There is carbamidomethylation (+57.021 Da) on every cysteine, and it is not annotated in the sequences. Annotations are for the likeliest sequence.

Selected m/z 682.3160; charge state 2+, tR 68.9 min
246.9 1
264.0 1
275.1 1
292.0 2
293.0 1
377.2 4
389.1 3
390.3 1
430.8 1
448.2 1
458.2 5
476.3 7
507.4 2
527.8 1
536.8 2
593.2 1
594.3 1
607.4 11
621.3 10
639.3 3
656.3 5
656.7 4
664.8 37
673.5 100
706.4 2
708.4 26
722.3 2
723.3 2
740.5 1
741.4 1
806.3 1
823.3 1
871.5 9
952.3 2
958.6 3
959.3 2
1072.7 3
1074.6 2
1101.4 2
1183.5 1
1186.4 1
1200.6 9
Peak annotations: y3+ +MVK at 377.2 | y5+ +TE at 607.4 | y6+ +T at 708.4 | y7+ +Y at 871.5 | y8+ +S at 958.6 | y9+ +N at 1072.7 | b5+ at 656.3 | b3-NH3+ at 389.1 | b4-NH3+ at 476.3 | b5-NH3+ at 639.3 | b10-NH3+ at 1200.6 | p-H2O++ at 673.5 | b3-NH3+ M+1 at 390.3
Top hit: QYNSYTTEMVK, probability 0.99
Calculated monoisotopic mass: 1362.6126 Da
Mass error: +3.6 ppm
Cleavages seen: 6 of 10

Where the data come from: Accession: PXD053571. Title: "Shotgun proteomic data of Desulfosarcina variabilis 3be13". Organism(s): Desulfosarcina variabilis str. Montpellier. Desulfosarcina variabilis 3be13, a sulfate-reducing bacterium, was grown on different organic substrates and analysed by shotgun proteomics. The design compares protein abundance across substrate adaptation conditions with biological replicates. Sample details: strain: 3be13; material: cell pellet. The peptides come from proteins digested with trypsin. Instrument | Bruker Daltonics amaZon series. Low-resolution MS/MS; allow 0.5 m/z on fragment masses.